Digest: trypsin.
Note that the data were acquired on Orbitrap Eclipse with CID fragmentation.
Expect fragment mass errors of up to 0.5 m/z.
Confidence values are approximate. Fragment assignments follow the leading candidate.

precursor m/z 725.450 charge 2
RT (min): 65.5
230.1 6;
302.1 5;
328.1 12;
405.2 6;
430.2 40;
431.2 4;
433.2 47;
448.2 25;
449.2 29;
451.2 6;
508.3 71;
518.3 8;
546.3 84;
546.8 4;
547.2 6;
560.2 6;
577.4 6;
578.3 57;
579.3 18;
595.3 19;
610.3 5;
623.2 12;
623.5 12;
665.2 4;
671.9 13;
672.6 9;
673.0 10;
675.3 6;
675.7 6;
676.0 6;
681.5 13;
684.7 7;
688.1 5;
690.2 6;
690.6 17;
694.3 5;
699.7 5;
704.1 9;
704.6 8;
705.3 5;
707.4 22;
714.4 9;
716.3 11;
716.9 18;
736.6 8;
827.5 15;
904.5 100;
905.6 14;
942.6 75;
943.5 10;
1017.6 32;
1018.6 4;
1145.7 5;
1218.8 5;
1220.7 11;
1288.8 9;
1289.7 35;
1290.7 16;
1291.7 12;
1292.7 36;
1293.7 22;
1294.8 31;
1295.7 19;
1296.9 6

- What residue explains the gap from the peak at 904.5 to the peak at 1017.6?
  Difference 113.1, in line with leucine or isoleucine (L/I) (residue mass 113.1).

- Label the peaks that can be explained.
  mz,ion
405.2,a1
433.2,b1
451.2,y1
508.3,y2
518.3,a2
546.3,b2
623.2,y3
714.4,b4
716.3,parent-18^2
827.5,b5
904.5,y6
905.6,y6 iso1
942.6,b6
943.5,b6 iso1
1017.6,y7
1018.6,y7 iso1

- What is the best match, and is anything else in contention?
  [+304.2071]-QLPAIDGK[+304.2071]
Assignment confidence: 0.99

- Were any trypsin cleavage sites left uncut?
  There are none.